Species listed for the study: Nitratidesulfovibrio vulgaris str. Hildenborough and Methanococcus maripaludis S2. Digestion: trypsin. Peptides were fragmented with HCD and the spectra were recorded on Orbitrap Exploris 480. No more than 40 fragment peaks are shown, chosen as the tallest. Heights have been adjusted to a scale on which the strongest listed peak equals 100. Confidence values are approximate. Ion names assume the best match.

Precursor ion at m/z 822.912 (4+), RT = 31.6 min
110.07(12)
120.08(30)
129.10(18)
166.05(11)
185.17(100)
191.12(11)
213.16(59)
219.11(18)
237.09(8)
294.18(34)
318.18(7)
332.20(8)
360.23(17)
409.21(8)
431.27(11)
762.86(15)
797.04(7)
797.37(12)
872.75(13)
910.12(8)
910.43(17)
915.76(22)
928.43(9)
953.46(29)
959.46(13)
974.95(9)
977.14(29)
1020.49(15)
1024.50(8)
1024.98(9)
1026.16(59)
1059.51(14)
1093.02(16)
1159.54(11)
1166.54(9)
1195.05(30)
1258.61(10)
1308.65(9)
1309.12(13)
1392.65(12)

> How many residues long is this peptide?
The peptide is 29 residues long.

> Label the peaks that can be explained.
ion	m/z
imm H	110.07
imm F	120.08
y1-H2O+	129.10
a2+	185.17
int. FA-CO	191.12
b2+	213.16
int. FA	219.11
y2+	294.18
int. VFA	318.18
int. FAL	332.20
b3+	360.23
y3+	409.21
b4+	431.27
y13++	762.86
y21+++	797.04
y21+++ 13C	797.37
y23+++	872.75
y16++	910.43
y24+++	915.76
y25+++	953.46
y8+	959.46
y17++	974.95
y26+++	977.14
y27+++	1026.16
y19++	1093.02
y10+	1159.54
y20++	1166.54
y21++	1195.05
y11+	1258.61

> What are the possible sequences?
IVFALENLGFHVEASHHEVAEGQHEVDFK [99%]

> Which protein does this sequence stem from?
Glutamine synthetase (glnA, O59648, Methanococcus maripaludis), residues 175 to 203.

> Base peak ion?
It is a2+ at m/z 185.17: the first 2 residues (IV), charge 1+, minus CO.

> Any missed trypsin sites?
Zero.

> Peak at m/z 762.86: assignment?
What appears at m/z 762.86 is y13++, namely the last 13 residues (HEVAEGQHEVDFK), charge 2+.